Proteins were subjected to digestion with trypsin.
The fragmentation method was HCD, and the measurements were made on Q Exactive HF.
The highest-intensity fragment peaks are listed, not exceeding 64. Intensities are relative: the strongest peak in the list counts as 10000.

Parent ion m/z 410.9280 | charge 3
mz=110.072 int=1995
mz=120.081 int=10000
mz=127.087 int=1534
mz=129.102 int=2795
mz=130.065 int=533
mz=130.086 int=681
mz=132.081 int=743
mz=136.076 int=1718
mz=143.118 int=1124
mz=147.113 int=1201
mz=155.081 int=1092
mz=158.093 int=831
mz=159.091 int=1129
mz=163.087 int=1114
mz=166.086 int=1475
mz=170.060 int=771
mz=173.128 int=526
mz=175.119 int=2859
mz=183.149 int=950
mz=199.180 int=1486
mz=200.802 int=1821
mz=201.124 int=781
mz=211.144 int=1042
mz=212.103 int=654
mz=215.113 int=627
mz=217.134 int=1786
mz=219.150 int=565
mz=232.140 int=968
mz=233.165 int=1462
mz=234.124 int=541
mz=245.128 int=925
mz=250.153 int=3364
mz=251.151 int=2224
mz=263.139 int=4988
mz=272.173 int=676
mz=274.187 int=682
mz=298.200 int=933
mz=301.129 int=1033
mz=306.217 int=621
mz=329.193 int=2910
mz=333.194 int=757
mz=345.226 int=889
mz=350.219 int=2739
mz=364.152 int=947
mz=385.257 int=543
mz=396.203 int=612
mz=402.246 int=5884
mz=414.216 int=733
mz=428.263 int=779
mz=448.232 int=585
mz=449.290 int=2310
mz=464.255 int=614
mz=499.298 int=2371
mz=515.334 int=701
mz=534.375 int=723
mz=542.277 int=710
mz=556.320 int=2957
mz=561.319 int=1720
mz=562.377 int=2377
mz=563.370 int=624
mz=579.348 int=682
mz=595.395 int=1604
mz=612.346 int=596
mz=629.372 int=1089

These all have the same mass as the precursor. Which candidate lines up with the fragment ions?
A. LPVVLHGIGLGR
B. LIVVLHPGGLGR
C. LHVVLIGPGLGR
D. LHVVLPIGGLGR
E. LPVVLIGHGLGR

It's C: LHVVLIGPGLGR. Counting the matched b and y ions gives 6 for A, 5 for B, 11 for C, 8 for D and 5 for E.

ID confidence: very strong, 99%
Marked peaks:
imm. H	110.072
y1-NH3	158.093
y1	175.119
internal-GPG	212.103
y2-NH3	215.113
y2	232.140
y5 2+	250.153
b2	251.151
y3	345.226
b3	350.219
y4	402.246
b4	449.290
y5	499.298
a5	534.375
y6	556.320
b5	562.377